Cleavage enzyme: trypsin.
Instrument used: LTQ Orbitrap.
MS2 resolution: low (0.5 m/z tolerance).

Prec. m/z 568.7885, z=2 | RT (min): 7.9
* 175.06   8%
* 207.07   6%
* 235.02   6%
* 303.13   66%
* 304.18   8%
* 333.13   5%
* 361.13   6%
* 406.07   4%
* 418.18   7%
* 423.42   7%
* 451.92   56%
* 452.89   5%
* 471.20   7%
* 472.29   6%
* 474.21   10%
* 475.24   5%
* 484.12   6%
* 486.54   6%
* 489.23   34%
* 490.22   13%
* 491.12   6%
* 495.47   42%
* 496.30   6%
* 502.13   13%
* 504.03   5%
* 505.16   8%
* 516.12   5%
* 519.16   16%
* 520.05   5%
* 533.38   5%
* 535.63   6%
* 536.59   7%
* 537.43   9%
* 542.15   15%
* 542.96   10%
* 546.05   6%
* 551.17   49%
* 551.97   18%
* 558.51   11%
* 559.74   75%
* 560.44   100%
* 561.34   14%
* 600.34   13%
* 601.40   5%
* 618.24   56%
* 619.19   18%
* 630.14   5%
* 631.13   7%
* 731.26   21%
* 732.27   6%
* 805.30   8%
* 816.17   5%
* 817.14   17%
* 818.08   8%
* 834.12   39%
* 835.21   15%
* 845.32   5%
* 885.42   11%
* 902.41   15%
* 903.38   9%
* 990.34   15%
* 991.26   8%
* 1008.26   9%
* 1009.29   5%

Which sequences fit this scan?
FSGNLEADRK 99%

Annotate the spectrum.
207.07	a2
235.02	b2
303.13	y2
406.07	b4
418.18	y3
451.92	y8 2+
471.20	y4-H2O
489.23	y4
490.22	y4 isotope
495.47	y9 2+
502.13	b5-NH3
519.16	b5
520.05	b5 isotope
559.74	precursor-H2O 2+
618.24	y5
619.19	y5 isotope
630.14	b6-H2O
631.13	b6-NH3
731.26	y6
732.27	y6 isotope
845.32	y7
885.42	y8-NH3
902.41	y8
903.38	y8 isotope
990.34	b9
991.26	b9 isotope